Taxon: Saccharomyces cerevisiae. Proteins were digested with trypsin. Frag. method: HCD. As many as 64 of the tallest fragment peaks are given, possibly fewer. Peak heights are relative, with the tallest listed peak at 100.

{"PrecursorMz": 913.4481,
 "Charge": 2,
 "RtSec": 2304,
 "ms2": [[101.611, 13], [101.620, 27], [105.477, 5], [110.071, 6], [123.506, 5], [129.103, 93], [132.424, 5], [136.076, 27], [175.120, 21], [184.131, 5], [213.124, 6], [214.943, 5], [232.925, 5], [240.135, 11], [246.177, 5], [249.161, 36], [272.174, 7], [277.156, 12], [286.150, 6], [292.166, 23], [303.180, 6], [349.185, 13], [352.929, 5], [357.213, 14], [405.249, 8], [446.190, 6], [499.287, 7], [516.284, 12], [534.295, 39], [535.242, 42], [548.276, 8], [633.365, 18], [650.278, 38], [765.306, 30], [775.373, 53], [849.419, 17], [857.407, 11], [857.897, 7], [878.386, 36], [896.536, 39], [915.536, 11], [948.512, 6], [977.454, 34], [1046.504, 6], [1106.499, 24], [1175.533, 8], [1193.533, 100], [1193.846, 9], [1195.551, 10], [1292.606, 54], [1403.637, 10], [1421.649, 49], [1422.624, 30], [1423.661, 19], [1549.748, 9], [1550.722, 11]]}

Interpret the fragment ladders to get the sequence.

The neutral mass of the precursor (m/z 913.4481, 2+) is 1824.882 Da.

In the y series, reading runs from the C-terminus and begins at water plus a proton (19.018):
y1 175.120: +156.102 = R
y3 349.185: +174.065 = a gap that may be A + C, or S + S (this step gives no order)
y5 535.242: +186.057 = a gap that may be A + D, or E + G (this step gives no order)
y6 650.278: +115.036 = D
y7 765.306: +115.028 = D
y8 878.386: +113.080 = L/I
y9 977.454: +99.068 = V
y10 1106.499: +129.045 = E
y11 1193.533: +87.034 = S
y12 1292.606: +99.073 = V
y13 1421.649: +129.043 = E
y14 1549.748: +128.099 = K
MH+ minus the last y ion: 276.14 = a gap that may be L/I + Y (this step gives no order)

In the b series, reading runs from the N-terminus and begins at a proton (1.007):
b2 277.156: +276.149 = a gap that may be L/I + Y (this step gives no order)
b3 405.249: +128.093 = K
b4 534.295: +129.046 = E
b5 633.365: +99.070 = V
b(n) 948.512: +315.147 = a gap of unknown composition

From these steps alone: [276.149 Da]KEVSEVLDD[186.057 Da][174.065 Da]R. Read L as L or I.

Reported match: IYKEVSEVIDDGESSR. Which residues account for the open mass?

276.149: IY, 276.147 by calculation
186.057: GE, 186.064 by calculation
174.065: SS, 174.064 by calculation
The whole peptide comes to 1824.874 Da, against 1824.882 measured.

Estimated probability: 0.99
Ions assigned:
mz,ion
175.120,y(1)
349.185,y(3)
535.242,y(5)
650.278,y(6)
765.306,y(7)
878.386,y(8)
977.454,y(9)
1106.499,y(10)
1193.533,y(11)
1292.606,y(12)
1421.649,y(13)
1549.748,y(14)
775.373,y(14)²⁺
277.156,b(2)
405.249,b(3)
534.295,b(4)
633.365,b(5)
948.512,b(8)
1175.533,y(11)-H2O
1403.637,y(13)-H2O
516.284,b(4)-H2O
249.161,a(2)
292.166,internal-YK
357.213,internal-KEV
136.076,immonium Y